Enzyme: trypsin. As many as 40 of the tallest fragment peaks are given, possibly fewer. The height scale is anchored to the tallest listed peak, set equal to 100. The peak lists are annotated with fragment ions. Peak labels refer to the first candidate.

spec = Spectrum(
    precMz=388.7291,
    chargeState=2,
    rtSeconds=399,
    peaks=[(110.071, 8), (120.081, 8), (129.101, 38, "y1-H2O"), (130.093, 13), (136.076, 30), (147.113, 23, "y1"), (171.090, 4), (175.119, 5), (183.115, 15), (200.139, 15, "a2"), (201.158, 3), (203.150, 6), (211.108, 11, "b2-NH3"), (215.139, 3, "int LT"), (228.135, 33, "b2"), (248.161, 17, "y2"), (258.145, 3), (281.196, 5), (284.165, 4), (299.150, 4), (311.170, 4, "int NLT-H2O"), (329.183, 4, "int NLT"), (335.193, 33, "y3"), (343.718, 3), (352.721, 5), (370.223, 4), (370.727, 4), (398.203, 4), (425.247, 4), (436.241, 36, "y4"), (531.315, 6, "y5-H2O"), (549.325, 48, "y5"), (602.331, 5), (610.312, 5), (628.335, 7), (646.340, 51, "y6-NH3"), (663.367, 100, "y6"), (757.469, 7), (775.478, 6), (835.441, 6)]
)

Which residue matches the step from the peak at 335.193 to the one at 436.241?
The match is threonine (T): gap 101.048, residue mass 101.048.

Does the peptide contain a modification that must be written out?
No modifications to list.

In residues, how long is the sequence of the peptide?
The peptide is 7 residues long.

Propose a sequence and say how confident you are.
INLTSTK [firm]